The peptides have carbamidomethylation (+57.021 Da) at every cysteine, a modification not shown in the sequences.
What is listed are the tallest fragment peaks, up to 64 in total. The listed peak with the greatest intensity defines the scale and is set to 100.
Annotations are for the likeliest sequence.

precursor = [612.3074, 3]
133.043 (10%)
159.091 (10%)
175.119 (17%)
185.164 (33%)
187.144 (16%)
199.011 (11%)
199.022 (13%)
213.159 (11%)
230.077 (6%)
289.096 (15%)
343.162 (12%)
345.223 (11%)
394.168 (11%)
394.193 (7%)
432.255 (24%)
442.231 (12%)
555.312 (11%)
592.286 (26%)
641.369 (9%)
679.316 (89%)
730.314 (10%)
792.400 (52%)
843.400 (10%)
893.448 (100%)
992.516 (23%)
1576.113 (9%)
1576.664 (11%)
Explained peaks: 175.119 [y1 +R], 345.223 [y3 +VA], 432.255 [y4 +S], 592.286 [y5 +C], 679.316 [y6 +S], 792.400 [y7 +L], 893.448 [y8 +T], 992.516 [y9 +V], 213.159 [b2 +VL], 442.231 [b5 +DGG], 555.312 [b6 +I], 843.400 [b8 +CQ], 185.164 [a2], 230.077 [internal DGG], 289.096 [internal CQ], 343.162 [internal LDGG], 133.043 [C(cam) immonium]
Proposed peptide: VLDGGICQVTLSCSVAR (prob. 0.99)
Mods: only the fixed ones | Theoretical neutral mass: 1833.9077 Da | Bonds covered: 11 of 16 | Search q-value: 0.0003 | From protein: CD244 molecule (CD244, A0A3Q1MLQ3) | Measured neutral mass: 1833.900 Da

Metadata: The sample is from Bos taurus. The study asks how infection with the parasite Theileria annulata changes the protein cargo of extracellular vesicles released by host cells. EV were isolated from a bovine lymphosarcoma cell line (BL20) and the same line infected in vitro with T. annulata (TBL20), with six biological replicates each, and compared by label-free proteomics. The proteins underwent trypsin digestion. Tandem mass spectra were obtained on Q Exactive.